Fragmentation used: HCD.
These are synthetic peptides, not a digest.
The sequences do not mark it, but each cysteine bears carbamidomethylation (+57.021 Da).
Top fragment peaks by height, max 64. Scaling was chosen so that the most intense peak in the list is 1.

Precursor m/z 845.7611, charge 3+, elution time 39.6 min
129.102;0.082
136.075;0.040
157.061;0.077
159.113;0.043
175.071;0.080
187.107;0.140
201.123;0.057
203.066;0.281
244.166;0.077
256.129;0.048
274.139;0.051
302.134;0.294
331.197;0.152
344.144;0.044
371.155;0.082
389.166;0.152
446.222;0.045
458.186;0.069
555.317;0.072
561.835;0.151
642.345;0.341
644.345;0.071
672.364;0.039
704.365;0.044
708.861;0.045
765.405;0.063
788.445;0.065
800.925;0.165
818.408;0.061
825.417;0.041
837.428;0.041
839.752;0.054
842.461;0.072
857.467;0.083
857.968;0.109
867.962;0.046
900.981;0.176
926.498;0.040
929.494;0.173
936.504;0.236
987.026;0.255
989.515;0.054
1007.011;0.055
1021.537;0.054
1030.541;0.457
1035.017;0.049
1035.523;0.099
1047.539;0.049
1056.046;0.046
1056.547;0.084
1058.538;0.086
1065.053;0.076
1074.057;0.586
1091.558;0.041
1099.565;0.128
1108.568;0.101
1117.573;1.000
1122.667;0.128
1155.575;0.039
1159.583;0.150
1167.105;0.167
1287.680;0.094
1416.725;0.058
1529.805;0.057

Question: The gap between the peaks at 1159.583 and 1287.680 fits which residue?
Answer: The difference is 128.097, which corresponds to lysine (K), residue mass 128.095.

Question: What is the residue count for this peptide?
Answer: 25 residues.

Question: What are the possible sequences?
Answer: SDVSSSTASLALEKTESSLPVDSPK (99%)

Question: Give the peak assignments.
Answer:
m/z 1117.573: y22^2+
m/z 1074.057: y21^2+
m/z 1030.541: y20^2+
m/z 642.345: y6
m/z 302.134: b3
m/z 203.066: b2
m/z 987.026: y19^2+
m/z 936.504: y18^2+
m/z 900.981: y17^2+
m/z 929.494: y9
m/z 1167.105: y23^2+
m/z 800.925: y15^2+
m/z 331.197: y3
m/z 389.166: b4
m/z 1159.583: y11
m/z 187.107: int VS
m/z 857.968: y16^2+ isotope
m/z 1108.568: y22-H2O^2+
m/z 1287.680: y12
m/z 1058.538: y10
m/z 857.467: y16^2+
m/z 129.102: y1-H2O
m/z 371.155: b4-H2O
m/z 175.071: a2
m/z 244.166: y2
m/z 1065.053: y21-H2O^2+
m/z 842.461: y8
m/z 644.345: y12^2+
m/z 458.186: b5-H2O
m/z 765.405: y14^2+
m/z 1416.725: y13
m/z 1529.805: y14
m/z 201.123: int SL
m/z 839.752: precursor-H2O^3+
m/z 1021.537: y20-H2O^2+
m/z 274.139: a3
m/z 708.861: y13^2+
m/z 446.222: y4
m/z 159.113: int VS-CO

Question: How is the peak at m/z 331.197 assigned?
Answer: For m/z 331.197, the assignment is y3: the last 3 residues (SPK), charge 1+.

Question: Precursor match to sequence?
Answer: m/z (calc) = 845.7606; error = +0.6 ppm.

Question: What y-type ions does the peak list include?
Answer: y2, y3, y4, y6, y8, y9, y10, y11, y12, y13, y14, y15, y16, y17, y18, y19, y20, y21, y22 and y23.

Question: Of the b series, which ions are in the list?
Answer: b2, b3 and b4.